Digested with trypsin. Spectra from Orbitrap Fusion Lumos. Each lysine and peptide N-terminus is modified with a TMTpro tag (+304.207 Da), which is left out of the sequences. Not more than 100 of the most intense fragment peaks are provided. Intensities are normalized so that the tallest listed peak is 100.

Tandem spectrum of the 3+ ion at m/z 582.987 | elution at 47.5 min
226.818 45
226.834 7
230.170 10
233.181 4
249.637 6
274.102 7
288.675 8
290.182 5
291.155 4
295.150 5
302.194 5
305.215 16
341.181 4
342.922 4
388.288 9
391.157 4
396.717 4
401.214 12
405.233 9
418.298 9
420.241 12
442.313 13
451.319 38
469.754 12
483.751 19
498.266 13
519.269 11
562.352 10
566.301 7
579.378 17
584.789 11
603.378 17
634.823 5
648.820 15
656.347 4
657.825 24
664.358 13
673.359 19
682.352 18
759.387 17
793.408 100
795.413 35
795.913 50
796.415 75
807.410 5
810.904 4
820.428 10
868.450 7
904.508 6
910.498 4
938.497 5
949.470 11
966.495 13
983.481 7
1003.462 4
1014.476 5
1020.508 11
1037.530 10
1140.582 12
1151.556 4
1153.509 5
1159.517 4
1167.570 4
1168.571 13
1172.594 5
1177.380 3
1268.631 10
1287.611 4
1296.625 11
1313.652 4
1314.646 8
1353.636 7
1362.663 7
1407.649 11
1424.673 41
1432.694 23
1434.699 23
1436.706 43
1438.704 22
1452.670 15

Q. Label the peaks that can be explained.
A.
451.319: y1
579.378: y2
910.498: y5
664.358: y8++
420.241: b1
288.675: b2++
966.495: b5
483.751: b5++
1037.530: b6
519.269: b6++
1168.571: b7
584.789: b7++
1296.625: b8
648.820: b8++
562.352: y2-NH3
673.359: b3-NH3
820.428: b4-NH3
949.470: b5-NH3
1020.508: b6-NH3
938.497: a5
1140.582: a7
1268.631: a8
391.157: int NFE
305.215: intact tag

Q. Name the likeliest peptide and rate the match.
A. DRNFEAMQK - high

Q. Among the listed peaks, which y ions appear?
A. y1, y2, y5 and y8.

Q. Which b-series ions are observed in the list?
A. b1, b2, b5, b6, b7 and b8.